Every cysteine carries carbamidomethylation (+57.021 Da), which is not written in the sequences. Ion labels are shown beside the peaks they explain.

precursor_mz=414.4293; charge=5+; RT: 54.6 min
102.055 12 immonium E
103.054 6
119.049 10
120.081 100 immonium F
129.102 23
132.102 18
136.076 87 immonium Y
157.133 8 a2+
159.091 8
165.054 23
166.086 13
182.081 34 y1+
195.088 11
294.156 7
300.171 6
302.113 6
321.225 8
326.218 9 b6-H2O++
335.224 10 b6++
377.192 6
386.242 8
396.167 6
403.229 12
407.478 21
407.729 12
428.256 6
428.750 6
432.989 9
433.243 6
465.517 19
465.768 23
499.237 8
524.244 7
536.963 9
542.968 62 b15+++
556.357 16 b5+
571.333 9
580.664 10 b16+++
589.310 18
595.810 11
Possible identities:
1. AIRSKIADGSVKREDIFY, probability 0.90
Molecular formula: C92H150N26O28
Calculated monoisotopic mass: 2067.1113 Da
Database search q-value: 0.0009
Measured neutral mass: 2067.110 Da
Order taken from the database: A1-K5, A7-D15

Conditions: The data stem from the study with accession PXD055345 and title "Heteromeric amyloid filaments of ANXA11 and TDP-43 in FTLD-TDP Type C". The origin of the sample is Homo sapiens. The sample was digested using chymotrypsin. Acquired on Q Exactive Plus with HCD.